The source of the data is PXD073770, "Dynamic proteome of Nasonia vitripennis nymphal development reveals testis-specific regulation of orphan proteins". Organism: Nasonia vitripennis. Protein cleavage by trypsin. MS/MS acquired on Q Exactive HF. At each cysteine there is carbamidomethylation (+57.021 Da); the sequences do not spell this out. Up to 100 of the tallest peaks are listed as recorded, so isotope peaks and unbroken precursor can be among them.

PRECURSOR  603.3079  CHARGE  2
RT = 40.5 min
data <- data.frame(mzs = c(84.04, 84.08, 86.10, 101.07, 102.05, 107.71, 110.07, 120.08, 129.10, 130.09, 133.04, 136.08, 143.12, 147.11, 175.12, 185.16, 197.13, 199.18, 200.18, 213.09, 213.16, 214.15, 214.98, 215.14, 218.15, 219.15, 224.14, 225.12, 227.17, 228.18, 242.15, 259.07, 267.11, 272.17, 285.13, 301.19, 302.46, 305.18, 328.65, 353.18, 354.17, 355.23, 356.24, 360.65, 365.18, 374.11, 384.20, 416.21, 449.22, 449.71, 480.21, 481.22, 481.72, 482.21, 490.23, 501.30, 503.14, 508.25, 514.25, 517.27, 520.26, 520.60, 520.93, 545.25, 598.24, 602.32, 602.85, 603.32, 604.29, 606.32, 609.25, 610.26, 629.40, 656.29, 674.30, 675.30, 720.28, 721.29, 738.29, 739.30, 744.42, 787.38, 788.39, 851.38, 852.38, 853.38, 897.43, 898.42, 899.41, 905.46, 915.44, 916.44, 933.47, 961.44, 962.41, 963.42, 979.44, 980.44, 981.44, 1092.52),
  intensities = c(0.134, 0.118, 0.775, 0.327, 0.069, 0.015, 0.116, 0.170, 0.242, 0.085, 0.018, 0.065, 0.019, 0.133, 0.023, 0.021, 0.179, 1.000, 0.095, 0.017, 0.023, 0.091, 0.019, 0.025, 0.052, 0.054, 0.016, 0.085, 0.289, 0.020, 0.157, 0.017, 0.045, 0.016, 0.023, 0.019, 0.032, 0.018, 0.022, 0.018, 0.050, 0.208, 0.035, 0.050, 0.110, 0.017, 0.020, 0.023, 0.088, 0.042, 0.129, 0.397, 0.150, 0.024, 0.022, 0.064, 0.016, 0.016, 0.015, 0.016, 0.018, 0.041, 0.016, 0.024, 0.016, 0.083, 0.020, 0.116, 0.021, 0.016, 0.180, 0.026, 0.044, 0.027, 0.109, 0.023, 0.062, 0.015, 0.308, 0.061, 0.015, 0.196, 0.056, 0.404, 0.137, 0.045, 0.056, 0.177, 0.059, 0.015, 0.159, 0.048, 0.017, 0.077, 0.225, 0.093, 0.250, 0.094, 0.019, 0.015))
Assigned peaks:
147.11	y1
218.15	y2
365.18	y3
480.21	y4
609.25	y5
738.29	y6
851.38	y7
979.44	y8
490.23	y8(2+)
1092.52	y9
227.17	b2
355.23	b3
129.10	y1-H2O
130.09	y1-NH3
301.19	y3-CH4SO
416.21	y4-CH4SO
545.25	y5-CH4SO
674.30	y6-CH4SO
720.28	y6-H2O
360.65	y6-H2O(2+)
787.38	y7-CH4SO
915.44	y8-CH4SO
961.44	y8-H2O
962.41	y8-NH3
481.22	y8-H2O(2+)
199.18	a2
214.15	internal IQ-CO
242.15	internal IQ
84.04	E-H2O immonium
84.08	K-NH3 immonium
86.10	L/I immonium
101.07	Q immonium
102.05	E immonium
200.18	a2 iso1
228.18	b2 iso1
356.24	b3 iso1
481.72	y8-H2O(2+) iso1
610.26	y5 iso1
675.30	y6-CH4SO iso1
721.29	y6-H2O iso1
739.30	y6 iso1
788.39	y7-CH4SO iso1
852.38	y7 iso1
853.38	y7 iso2
916.44	y8-CH4SO iso1
963.42	y8-NH3 iso1
980.44	y8 iso1
981.44	y8 iso2
Ranking:
  LIQLEEDM[+15.9949]AK: 99%
Molecular formula: C51H88N12O19S
Calculated mass: 1204.6009 Da
Bonds covered: 9 of 9
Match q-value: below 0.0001
Source protein: Protein disulfide-isomerase (100121753, A0A7M7G6G1)
Taxon: Nasonia vitripennis
Measured neutral mass: 1204.601 Da